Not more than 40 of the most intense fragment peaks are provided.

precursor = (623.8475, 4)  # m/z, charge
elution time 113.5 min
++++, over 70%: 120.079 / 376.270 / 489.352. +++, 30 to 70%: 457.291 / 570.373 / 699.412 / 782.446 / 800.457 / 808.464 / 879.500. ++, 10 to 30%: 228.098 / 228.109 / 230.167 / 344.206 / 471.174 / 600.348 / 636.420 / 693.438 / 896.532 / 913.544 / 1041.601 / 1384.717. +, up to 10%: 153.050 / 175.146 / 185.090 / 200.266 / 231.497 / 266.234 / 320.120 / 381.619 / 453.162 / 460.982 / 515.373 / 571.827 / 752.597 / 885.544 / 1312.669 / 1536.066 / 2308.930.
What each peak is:
| m/z | ion |
|---|---|
| 120.079 | imm. F |
| 230.167 | whole tag |
| 320.120 | internal N[+0.9840]GF |
| 344.206 | b1 |
| 376.270 | y1 |
| 457.291 | b2 |
| 489.352 | y2 |
| 570.373 | b3 |
| 636.420 | y3 |
| 693.438 | y4 |
| 699.412 | b4 |
| 782.446 | b5-H2O |
| 800.457 | b5 |
| 808.464 | y5 |
| 879.500 | y6 |
| 885.544 | a6 |
| 913.544 | b6 |
| 1041.601 | b7 |
Proposed sequence: [+229.1629]-NLIETIQTN[+0.9840]GSLVAN[+0.9840]GFLK[+229.1629] - 90%
Mods: a TMT 6/10/11-plex tag on the N-terminus, deamidation on N9, deamidation on N15 and a TMT 6/10/11-plex tag on K19
Monoisotopic mass: 2491.3940 Da
Explained intensity: 78%
Bond coverage: 13 of 18
Taxon: Mus musculus

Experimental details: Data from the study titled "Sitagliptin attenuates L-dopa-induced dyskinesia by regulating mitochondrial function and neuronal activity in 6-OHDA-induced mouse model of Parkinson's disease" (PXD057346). Organism(s): Mus musculus. Sample conditions: run type: fraction series; material: striatum; mixed conditions: vehicle + L-dopa and sitagliptin + L-dopa; fraction: fraction 09. enzyme=trypsin. Data were collected with HCD fragmentation on Orbitrap Exploris 240.